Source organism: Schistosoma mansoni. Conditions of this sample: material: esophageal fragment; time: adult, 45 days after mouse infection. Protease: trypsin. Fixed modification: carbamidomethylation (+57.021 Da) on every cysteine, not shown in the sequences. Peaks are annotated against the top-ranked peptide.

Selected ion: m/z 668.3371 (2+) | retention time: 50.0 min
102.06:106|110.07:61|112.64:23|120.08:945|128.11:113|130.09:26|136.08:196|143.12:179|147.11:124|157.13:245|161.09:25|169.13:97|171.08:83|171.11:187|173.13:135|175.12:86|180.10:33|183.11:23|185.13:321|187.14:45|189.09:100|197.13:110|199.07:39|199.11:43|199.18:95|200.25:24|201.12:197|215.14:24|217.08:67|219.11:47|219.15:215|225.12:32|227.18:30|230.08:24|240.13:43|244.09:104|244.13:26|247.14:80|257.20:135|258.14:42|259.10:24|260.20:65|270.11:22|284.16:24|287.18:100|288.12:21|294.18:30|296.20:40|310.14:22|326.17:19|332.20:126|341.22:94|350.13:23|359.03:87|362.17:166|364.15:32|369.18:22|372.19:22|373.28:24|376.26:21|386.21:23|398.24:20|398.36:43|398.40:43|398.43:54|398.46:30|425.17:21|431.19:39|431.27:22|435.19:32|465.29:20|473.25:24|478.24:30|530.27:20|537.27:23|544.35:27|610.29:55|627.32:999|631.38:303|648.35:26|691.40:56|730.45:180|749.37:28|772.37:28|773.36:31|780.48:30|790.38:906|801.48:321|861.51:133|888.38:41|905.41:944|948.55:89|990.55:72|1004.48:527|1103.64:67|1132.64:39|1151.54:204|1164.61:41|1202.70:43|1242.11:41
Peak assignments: 175.12 is y(1) +R; 386.21 is y(4) +GGP; 473.25 is y(5) +S; 530.27 is y(6) +G; 627.32 is y(7) +P; 790.38 is y(8) +Y; 905.41 is y(9) +D; 1004.48 is y(10) +V; 1151.54 is y(11) +F; 185.13 is b(2) +AL; 332.20 is b(3) +F; 431.27 is b(4) +V; 610.29 is y(7)-NH3; 772.37 is y(8)-H2O; 773.36 is y(8)-NH3; 888.38 is y(9)-NH3; 157.13 is a(2); 219.15 is internal FV-CO; 247.14 is internal FV; 259.10 is internal GSGG; 362.17 is internal FVD; 120.08 is F immonium; 136.08 is Y immonium
Likeliest peptide: ALFVDYPGSGGPR
Chance of being right: 99%
Modifications: none; Molecular formula: C61H90N16O18; Theoretical neutral mass: 1334.6619 Da; Precursor error: -1.7 ppm; Explained intensity: 56%; Backbone bonds with an ion: 9 of 12; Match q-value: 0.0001; Measured neutral mass: 1334.660 Da; Residues whose order the peaks leave open: A1-L2, G10-P12
Further peaks fit a co-eluting peptide: VTSTESPVVLEGLSIDKTK, charge 3, m/z 668.37; its peaks: 147.11 is y(1); 201.12 is b(2); 376.26 is y(3); 691.40 is y(6); 861.51 is y(8); 990.55 is y(9); 1103.64 is y(10); 1202.70 is y(11)